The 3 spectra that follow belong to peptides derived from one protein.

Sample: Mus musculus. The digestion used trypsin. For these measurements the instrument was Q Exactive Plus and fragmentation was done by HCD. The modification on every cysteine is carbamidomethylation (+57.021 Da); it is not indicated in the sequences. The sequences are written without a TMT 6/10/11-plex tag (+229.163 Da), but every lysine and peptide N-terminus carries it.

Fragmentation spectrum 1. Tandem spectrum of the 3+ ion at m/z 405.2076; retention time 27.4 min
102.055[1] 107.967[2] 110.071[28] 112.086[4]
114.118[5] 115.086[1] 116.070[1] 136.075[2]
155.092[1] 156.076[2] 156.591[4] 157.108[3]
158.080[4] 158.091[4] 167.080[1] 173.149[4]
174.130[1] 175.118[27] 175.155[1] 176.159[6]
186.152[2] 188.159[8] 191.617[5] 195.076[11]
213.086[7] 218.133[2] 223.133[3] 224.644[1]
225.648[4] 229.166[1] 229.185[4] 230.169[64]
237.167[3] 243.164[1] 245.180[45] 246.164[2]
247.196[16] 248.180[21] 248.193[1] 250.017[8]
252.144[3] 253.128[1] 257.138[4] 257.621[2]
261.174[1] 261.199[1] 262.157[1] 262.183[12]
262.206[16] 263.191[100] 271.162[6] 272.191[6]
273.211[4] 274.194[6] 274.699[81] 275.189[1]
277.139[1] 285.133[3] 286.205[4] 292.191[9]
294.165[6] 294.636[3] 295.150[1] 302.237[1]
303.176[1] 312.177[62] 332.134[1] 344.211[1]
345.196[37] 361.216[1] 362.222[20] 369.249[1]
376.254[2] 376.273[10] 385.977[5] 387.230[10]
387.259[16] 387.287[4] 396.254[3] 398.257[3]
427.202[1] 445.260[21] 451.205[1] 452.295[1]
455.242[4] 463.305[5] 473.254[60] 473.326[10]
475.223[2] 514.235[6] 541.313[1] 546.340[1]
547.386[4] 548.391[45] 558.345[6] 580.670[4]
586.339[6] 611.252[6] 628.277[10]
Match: DQINSDHR [99%]
Fragment matches:
* 110.071 = imm(H)
* 112.086 = imm(R-NH3)
* 156.591 = y2++
* 157.108 = y1-H2O+
* 158.091 = y1-NH3+
* 175.118 = y1+
* 230.169 = tag ion
* 257.621 = y4++
* 294.165 = y2-H2O+
* 295.150 = y2-NH3+
* 312.177 = y2+
* 345.196 = b1+
* 427.202 = y3+
* 445.260 = a2+
* 455.242 = b2-H2O+
* 473.254 = b2+
* 514.235 = y4+
* 558.345 = a3+
* 586.339 = b3+
* 611.252 = y5-NH3+
* 628.277 = y5+

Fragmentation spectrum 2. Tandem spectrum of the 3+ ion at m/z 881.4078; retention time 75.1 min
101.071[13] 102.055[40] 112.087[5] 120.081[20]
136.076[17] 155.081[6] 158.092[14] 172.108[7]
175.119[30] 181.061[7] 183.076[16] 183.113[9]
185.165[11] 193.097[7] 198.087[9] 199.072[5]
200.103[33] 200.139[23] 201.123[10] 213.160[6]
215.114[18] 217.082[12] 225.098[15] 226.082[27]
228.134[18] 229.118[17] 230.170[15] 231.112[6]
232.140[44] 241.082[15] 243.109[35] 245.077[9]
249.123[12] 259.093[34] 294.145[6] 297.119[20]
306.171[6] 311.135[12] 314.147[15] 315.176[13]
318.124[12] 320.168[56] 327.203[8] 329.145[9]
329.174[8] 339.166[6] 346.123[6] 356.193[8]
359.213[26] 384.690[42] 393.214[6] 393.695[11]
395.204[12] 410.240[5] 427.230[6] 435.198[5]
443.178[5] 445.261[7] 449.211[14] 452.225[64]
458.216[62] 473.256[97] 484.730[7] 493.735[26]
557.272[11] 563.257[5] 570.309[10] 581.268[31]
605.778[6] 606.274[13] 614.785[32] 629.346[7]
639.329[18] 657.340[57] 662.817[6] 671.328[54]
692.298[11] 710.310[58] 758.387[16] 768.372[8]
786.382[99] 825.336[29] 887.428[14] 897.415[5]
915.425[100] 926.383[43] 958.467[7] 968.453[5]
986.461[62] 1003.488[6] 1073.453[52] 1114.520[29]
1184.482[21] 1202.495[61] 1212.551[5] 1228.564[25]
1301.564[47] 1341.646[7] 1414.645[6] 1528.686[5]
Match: ENPSEEAQNLVEFTDEEGYGR [99%]
Fragment matches:
* 101.071 = imm(Q)
* 102.055 = imm(E)
* 112.087 = imm(R-NH3)
* 120.081 = imm(F)
* 136.076 = imm(Y)
* 158.092 = y1-NH3+
* 172.108 = internal AQ-CO
* 175.119 = y1+
* 185.165 = internal LV-CO
* 199.072 = internal SE-H2O
* 200.103 = internal AQ
* 200.139 = internal NL-CO
* 201.123 = internal VE-CO
* 213.160 = internal LV
* 215.114 = y2-NH3+
* 217.082 = internal SE
* 228.134 = internal NL
* 229.118 = internal VE
* 230.170 = tag ion
* 231.112 = internal FT-H2O
* 232.140 = y2+
* 241.082 = internal EE-H2O
* 243.109 = internal QN
* 245.077 = internal DE
* 249.123 = internal FT
* 259.093 = internal EE
* 311.135 = internal EAQ-H2O
* 314.147 = internal AQN
* 327.203 = internal NLV
* 329.145 = internal EAQ
* 346.123 = internal SEE
* 356.193 = internal QNL
* 359.213 = b1+
* 395.204 = y3+
* 427.230 = internal AQNL
* 435.198 = y4-NH3+
* 443.178 = internal PSEE
* 445.261 = a2+
* 452.225 = y4+
* 473.256 = b2+
* 563.257 = y5-H2O+
* 570.309 = b3+
* 581.268 = y5+
* 629.346 = a4+
* 639.329 = b4-H2O+
* 657.340 = b4+
* 692.298 = y6-H2O+
* 710.310 = y6+
* 758.387 = a5+
* 768.372 = b5-H2O+
* 786.382 = b5+
* 825.336 = y7+
* 887.428 = a6+
* 897.415 = b6-H2O+
* 915.425 = b6+
* 926.383 = y8+
* 958.467 = a7+
* 968.453 = b7-H2O+
* 986.461 = b7+
* 1073.453 = y9+
* 1114.520 = b8+
* 1184.482 = y10-H2O+
* 1202.495 = y10+
* 1228.564 = b9+
* 1301.564 = y11+
* 1341.646 = b10+
* 1414.645 = y12+
* 1528.686 = y13+

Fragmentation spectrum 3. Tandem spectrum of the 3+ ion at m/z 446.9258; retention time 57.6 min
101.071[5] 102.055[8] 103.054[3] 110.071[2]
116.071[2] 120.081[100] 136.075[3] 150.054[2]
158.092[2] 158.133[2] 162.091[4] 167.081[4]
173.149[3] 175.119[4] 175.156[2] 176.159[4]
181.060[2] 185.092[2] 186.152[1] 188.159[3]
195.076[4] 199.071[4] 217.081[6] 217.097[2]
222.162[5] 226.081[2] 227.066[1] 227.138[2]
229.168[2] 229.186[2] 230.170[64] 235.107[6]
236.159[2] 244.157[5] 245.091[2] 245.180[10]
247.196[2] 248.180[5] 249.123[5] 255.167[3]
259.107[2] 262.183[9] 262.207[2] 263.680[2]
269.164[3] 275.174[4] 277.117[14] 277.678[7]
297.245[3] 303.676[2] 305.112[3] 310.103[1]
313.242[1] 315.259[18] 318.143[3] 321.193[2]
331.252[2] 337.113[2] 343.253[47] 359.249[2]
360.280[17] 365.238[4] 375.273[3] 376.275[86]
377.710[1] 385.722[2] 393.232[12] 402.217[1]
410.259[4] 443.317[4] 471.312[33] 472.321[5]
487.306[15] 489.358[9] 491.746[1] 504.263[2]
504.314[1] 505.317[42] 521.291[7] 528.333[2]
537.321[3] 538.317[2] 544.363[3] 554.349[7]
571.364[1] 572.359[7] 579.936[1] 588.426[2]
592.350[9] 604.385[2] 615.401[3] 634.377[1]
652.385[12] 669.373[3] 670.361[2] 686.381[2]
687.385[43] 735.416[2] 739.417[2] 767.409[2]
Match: IQTDFEK [99%]
Fragment matches:
* 101.071 = imm(Q)
* 102.055 = imm(E)
* 120.081 = imm(F)
* 199.071 = internal TD-H2O
* 217.081 = internal TD
* 230.170 = tag ion
* 244.157 = y2-H2O++
* 249.123 = internal FE-CO
* 259.107 = internal FE-H2O
* 277.117 = internal FE
* 315.259 = a1+
* 343.253 = b1+
* 359.249 = y1-NH3+
* 376.275 = y1+
* 443.317 = a2+
* 471.312 = b2+
* 487.306 = y2-H2O+
* 505.317 = y2+
* 544.363 = a3+
* 554.349 = b3-H2O+
* 572.359 = b3+
* 634.377 = y3-H2O+
* 652.385 = y3+
* 669.373 = b4-H2O+
* 670.361 = b4-NH3+
* 687.385 = b4+
* 767.409 = y4+

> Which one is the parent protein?
Splicing factor 3A subunit 3 (Sf3a3, Q9D554).

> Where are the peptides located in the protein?
DQINSDHR (35-42), ENPSEEAQNLVEFTDEEGYGR (118-138), IQTDFEK (213-219).

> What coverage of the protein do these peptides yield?
The coverage comes to 36 of 501 residues, or 7%.